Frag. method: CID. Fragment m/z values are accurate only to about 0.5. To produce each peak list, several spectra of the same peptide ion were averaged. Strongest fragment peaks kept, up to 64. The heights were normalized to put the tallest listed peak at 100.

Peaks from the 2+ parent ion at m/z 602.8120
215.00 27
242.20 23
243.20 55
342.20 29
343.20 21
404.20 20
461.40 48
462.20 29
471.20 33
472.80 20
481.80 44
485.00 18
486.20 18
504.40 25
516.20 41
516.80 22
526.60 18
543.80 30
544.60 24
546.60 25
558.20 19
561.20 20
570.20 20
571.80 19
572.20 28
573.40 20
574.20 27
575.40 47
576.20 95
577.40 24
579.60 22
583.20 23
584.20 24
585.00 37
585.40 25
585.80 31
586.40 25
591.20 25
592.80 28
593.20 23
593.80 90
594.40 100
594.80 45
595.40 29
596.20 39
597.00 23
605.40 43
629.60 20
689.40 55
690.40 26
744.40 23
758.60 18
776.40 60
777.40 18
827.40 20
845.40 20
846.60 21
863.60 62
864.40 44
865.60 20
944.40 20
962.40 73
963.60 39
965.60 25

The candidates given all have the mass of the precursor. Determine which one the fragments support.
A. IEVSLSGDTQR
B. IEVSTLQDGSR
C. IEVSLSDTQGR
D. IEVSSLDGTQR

D.

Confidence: very strong
Peak annotations: 404.20 y3 | 461.40 y4 | 576.20 y5 | 689.40 y6 | 776.40 y7 | 863.60 y8 | 962.40 y9 | 481.80 y9²⁺ | 243.20 b2 | 342.20 b3 | 516.20 b5 | 744.40 b7 | 845.40 y8-H2O | 215.00 a2 | 593.80 parent-H2O²⁺ | 690.40 y6 isotope | 777.40 y7 isotope | 864.40 y8 isotope | 963.60 y9 isotope